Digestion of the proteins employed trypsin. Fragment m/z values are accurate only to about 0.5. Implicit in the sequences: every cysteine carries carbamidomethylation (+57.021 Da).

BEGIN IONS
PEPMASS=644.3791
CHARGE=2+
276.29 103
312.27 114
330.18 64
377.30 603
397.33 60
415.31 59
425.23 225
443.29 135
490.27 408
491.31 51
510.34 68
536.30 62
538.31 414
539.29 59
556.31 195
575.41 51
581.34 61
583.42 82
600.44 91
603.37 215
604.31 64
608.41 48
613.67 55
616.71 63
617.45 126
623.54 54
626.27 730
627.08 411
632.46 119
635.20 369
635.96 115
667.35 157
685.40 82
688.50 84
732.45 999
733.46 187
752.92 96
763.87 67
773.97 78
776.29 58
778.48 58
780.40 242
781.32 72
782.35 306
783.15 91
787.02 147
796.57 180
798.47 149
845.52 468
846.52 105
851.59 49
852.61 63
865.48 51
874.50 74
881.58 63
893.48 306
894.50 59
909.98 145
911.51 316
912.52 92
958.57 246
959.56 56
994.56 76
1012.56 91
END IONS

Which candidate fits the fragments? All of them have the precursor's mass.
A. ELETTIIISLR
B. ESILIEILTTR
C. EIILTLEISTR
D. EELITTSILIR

B. Matching the b and y ions to the spectrum gives 0 for A, 15 for B, 2 for C and 1 for D.

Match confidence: very high, 99%
Ions assigned:
  732.45 y6
  377.30 y3
  845.52 y7
  538.31 b5-18
  490.27 y4
  635.20 parent-18(2+)
  911.51 b8
  893.48 b8-18
  958.57 y8
  780.40 b7-18
  425.23 b4-18
  603.37 y5
  556.31 b5
  733.46 y6 13C
  667.35 b6-18
  798.47 b7
  443.29 b4
  312.27 b3-18
  846.52 y7 13C
  276.29 y2
  912.52 b8 13C
  1012.56 b9
  685.40 b6
  994.56 b9-18
  781.32 b7-18 13C
  330.18 b3
  604.31 y5 13C
  536.30 y9(2+)
  894.50 b8-18 13C
  539.29 b5-18 13C
  415.31 a4
  959.56 y8 13C
  491.31 y4 13C